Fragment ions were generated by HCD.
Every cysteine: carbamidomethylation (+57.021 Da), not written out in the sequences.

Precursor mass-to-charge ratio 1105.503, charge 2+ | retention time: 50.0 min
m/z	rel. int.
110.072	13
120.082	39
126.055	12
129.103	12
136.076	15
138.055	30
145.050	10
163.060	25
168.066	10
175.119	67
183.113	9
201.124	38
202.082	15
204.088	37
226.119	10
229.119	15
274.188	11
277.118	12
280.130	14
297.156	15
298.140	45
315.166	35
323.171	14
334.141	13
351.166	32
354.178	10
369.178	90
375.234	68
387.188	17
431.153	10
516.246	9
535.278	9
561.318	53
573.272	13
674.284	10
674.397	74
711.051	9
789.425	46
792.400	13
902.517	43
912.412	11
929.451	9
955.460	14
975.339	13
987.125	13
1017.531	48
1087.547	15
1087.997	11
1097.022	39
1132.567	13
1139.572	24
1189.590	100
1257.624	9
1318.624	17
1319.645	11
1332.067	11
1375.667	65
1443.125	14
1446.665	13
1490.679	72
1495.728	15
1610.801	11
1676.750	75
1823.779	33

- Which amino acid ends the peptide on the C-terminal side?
  R, that is, arginine.

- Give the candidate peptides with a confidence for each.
  EVSAFGEDGEGDDLDLWTVR
ID confidence: 0.99

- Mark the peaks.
  imm F: 120.082
y1: 175.119
a2: 201.124
b2: 229.119
y2: 274.188
b3-18: 298.140
internal FGE: 334.141
b4-18: 369.178
y3: 375.234
b4: 387.188
b5-18: 516.246
y4: 561.318
b6-18: 573.272
y5: 674.397
y6: 789.425
y7: 902.517
y16^2: 912.412
y8: 1017.531
y9: 1132.567
y10: 1189.590
y11: 1318.624
y12: 1375.667
y13: 1490.679
y15: 1676.750
y16: 1823.779